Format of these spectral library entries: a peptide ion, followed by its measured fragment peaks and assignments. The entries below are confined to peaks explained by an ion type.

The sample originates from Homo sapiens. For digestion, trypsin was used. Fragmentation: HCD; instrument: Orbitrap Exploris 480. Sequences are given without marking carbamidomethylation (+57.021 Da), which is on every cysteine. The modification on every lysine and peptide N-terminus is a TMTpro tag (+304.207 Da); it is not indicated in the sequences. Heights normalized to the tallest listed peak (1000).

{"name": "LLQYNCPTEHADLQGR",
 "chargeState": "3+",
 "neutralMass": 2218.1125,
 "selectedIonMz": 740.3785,
 "x": [659.441, 136.076, 531.382, 418.298, 473.283, 1123.549, 796.405, 110.071, 659.347, 588.310, 822.504, 936.547, 925.447, 1026.496, 175.119, 390.303, 398.706, 305.214, 278.113, 232.140, 242.150, 631.446, 1283.579, 360.199, 794.509, 158.092, 181.097, 209.103, 651.273, 1105.537, 907.436, 1096.579, 562.277, 1397.619, 171.113, 1068.583, 437.214, 503.387, 324.130, 1560.681, 267.109, 112.087, 779.378, 275.081, 199.108, 343.172, 438.144, 536.246, 249.098, 181.108],
 "int": [1000, 854, 770, 750, 628, 540, 463, 458, 454, 240, 215, 202, 178, 166, 165, 158, 154, 139, 132, 117, 106, 105, 88, 87, 80, 75, 72, 69, 67, 65, 64, 63, 62, 59, 59, 59, 57, 54, 54, 50, 48, 46, 45, 44, 41, 37, 36, 36, 35, 35],
 "ann": ["b3", "imm. Y", "b2", "b1", "y4", "y10", "y7", "imm. H", "y6", "y5", "b4", "b5", "y8", "y9", "y1", "a1", "y7 2+", "cleaved tag", "internal-YN", "y2", "internal-LQ", "a3", "y11", "y3", "a4", "y1-NH3", "internal-PT-H2O", "internal-HA", "internal-PTEHAD", "y10-H2O", "y8-H2O", "b6", "y10 2+", "y12", "internal-PT-CO", "a6", "internal-HADL", "a2", "internal-HAD", "y13", "internal-EH", "imm. R-NH3", "y7-NH3", "internal-NC", "internal-PT", "y3-NH3", "internal-YNC", "internal-PTEHA", "internal-EH-H2O", "internal-HA-CO"]}
Confidence: almost certain

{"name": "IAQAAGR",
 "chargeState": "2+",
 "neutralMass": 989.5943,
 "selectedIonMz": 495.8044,
 "x": [175.119, 158.092, 418.299, 617.394, 489.336, 271.140, 573.310, 112.087, 200.103, 215.114, 688.431, 305.214, 286.151, 374.215, 390.304, 357.188, 342.176, 232.140, 303.178, 556.283, 502.275, 759.469, 157.109, 485.247],
 "int": [1000, 545, 480, 455, 402, 362, 361, 353, 343, 329, 322, 307, 216, 208, 186, 135, 133, 129, 126, 101, 93, 84, 81, 78],
 "ann": ["y1", "y1-NH3", "b1", "b3", "b2", "internal-AQA", "y6", "imm. R-NH3", "internal-AAG", "y2-NH3", "b4", "cleaved tag", "y3-NH3", "y4", "a1", "y4-NH3", "internal-AQAA", "y2", "y3", "y6-NH3", "y5", "b5", "y1-H2O", "y5-NH3"]}
Confidence: highly likely
Other possibilities: LAQAAGR (less likely)

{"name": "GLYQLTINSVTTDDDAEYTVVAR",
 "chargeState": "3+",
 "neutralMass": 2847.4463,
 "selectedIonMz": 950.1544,
 "x": [766.442, 136.076, 475.320, 638.383, 908.482, 175.119, 1455.660, 962.564, 879.526, 980.574, 1023.509, 708.405, 1354.613, 1253.563, 1138.537, 305.214, 345.224, 197.128, 246.156, 362.236, 202.082, 215.139, 187.144, 545.339, 837.445, 292.129, 610.388, 228.134, 738.448, 444.292, 158.092, 1075.652, 1755.793, 447.325],
 "int": [1000, 877, 854, 754, 439, 408, 397, 391, 356, 338, 268, 252, 234, 227, 214, 191, 188, 178, 175, 171, 160, 149, 138, 136, 135, 123, 91, 85, 84, 83, 81, 80, 80, 76],
 "ann": ["b4", "imm. Y", "b2", "b3", "y8", "y1", "y13", "b6-H2O", "b5", "b6", "y9", "y6", "y12", "y11", "y10", "cleaved tag", "y3", "internal-LT-H2O", "y2", "b1", "internal-NS", "internal-LT", "internal-LT-CO", "y5", "y7", "internal-YQ", "a3", "internal-IN", "a4", "y4", "y1-NH3", "b7-H2O", "y16", "a2"]}
Confidence: almost certain

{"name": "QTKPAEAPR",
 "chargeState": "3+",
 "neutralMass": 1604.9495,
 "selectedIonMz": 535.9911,
 "x": [175.119, 343.209, 640.341, 305.214, 255.145, 272.172, 483.815, 632.381, 112.087, 433.273, 158.092],
 "int": [1000, 893, 769, 687, 599, 590, 430, 325, 315, 293, 261],
 "ann": ["y1", "y3", "y6", "cleaved tag", "y2-NH3", "y2", "b3 2+", "b6 2+", "imm. R-NH3", "b1", "y1-NH3"]}
Confidence: almost certain